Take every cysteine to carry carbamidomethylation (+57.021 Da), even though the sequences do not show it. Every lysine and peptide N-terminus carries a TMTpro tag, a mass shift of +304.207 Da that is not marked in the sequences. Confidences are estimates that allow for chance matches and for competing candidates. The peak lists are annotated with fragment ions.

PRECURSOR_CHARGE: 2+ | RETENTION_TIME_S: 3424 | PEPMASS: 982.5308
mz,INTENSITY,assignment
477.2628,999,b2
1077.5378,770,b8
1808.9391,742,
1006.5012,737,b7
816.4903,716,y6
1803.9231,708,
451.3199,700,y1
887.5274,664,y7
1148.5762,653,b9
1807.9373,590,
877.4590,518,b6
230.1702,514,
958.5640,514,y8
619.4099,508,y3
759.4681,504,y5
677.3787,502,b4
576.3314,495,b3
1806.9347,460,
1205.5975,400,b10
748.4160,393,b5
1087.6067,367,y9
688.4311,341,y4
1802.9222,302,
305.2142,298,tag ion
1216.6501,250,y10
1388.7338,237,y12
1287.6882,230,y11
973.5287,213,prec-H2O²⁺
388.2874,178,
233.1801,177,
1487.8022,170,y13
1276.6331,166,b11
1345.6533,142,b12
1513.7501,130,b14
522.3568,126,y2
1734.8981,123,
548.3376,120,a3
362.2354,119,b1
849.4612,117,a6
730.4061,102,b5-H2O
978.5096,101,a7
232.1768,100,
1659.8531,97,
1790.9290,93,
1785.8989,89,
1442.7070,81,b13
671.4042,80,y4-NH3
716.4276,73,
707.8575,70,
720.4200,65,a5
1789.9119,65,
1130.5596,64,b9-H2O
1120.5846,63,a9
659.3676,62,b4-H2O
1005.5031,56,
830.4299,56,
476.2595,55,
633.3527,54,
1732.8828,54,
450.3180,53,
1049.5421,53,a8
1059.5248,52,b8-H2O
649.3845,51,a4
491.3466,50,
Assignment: GDVTAEEAAGAS[Dehydrated]PAK
ID confidence: fairly high, 90%
Modified residues: dehydration on S12
Elemental formula: C72[13C]14H140N18[15N]4O29
Theoretical neutral mass: 1963.0508 Da
Precursor mass error: -1.9 ppm
Share of listed intensity explained: 73%
From protein: MARCKS-related protein (Marcksl1, P28667)
Protein positions: 11-25
Neutral mass: 1963.047 Da

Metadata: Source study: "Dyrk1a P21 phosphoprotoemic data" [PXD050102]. organism=Mus musculus. Experimental condition: material: whole brain; time: postnatal day 21; extract: phosphopeptide immunoaffinity enrichment. Enzyme used for proteolysis: trypsin. Setup: Orbitrap Fusion, HCD.